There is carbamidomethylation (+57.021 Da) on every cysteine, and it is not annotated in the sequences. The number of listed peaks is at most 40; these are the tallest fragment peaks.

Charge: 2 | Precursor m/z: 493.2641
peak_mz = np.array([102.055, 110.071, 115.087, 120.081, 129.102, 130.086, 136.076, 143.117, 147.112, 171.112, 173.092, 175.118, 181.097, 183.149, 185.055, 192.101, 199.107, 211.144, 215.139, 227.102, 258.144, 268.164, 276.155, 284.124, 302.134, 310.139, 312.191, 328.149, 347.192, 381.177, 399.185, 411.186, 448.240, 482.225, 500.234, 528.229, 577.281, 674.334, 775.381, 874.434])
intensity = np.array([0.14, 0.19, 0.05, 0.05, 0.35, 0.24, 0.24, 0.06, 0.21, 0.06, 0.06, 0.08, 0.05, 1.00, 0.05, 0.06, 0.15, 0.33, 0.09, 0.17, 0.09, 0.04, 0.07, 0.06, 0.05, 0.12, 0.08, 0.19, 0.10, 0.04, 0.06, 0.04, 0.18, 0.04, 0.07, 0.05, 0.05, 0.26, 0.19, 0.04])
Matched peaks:
ion	m/z
y1	147.112
y2	276.155
y3	347.192
y4	448.240
y5	577.281
y6	674.334
y7	775.381
b2	211.144
b3	312.191
y1-H2O	129.102
y1-NH3	130.086
y2-H2O	258.144
a2	183.149
internal-TP-CO	171.112
internal-TA	173.092
internal-TP-H2O	181.097
internal-TP	199.107
internal-IT	215.139
internal-PE	227.102
internal-ETA-H2O	284.124
internal-ETA	302.134
internal-TPE-H2O	310.139
internal-TPE	328.149
internal-PETA	399.185
internal-PETAE	528.229
Imm-E	102.055
First choice: PITPETAEK [very strong, 99%]
Chemical formula: C43H72N10O16 | Calculated monoisotopic mass: 984.5128 Da | Precursor mass error: +0.9 ppm | Explained intensity: 81% | Neutral mass: 984.514 Da

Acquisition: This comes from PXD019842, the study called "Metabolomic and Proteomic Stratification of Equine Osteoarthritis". The sample is from Equus caballus. Conditions of this sample: material: synovial fluid; extract: ProteoMiner depleted. enzyme=trypsin. Acquisition was done on Q Exactive.